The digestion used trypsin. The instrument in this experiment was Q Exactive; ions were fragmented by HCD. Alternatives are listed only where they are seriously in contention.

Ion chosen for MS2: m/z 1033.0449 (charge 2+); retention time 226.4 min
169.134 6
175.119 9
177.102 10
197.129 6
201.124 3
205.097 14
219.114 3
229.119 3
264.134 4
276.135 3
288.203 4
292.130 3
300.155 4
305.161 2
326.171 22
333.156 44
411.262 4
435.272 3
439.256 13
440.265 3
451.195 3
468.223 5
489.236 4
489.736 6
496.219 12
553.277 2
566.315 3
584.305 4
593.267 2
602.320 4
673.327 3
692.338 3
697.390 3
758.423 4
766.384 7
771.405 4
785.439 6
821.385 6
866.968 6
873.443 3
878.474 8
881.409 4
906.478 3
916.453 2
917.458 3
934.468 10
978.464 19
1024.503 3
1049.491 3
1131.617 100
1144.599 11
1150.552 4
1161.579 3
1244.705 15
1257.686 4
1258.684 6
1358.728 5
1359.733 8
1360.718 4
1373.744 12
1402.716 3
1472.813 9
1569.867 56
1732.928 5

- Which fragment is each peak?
  169.13 int(PV-28), 175.12 y1, 177.10 a2, 197.13 int(PV), 201.12 int(VE-28), 205.10 b2, 229.12 int(VE), 264.13 int(QY-28), 276.14 int(FQ), 288.20 y2, 292.13 int(QY), 305.16 a3, 326.17 int(PVE), 333.16 b3, 435.27 y3, 439.26 int(PVEI), 468.22 a4, 489.24 int(YPVE), 496.22 b4, 566.32 y10^2, 593.27 b5, 692.34 b6, 785.44 y14^2, 821.39 b7, 866.97 y15^2, 878.47 y7, 906.48 a8, 916.45 b8-18, 934.47 b8, 1131.62 y10, 1244.71 y11, 1373.74 y12, 1472.81 y13, 1569.87 y14, 1732.93 y15

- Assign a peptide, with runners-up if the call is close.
  GFQYPVEIPGVSNLEFLR
Reliability: 99%

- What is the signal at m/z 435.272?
  m/z 435.272 is assigned as y3, that is, the last 3 residues (FLR), charge 1+.

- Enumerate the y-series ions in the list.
  y1, y2, y3, y7, y10, y11, y12, y13, y14 and y15.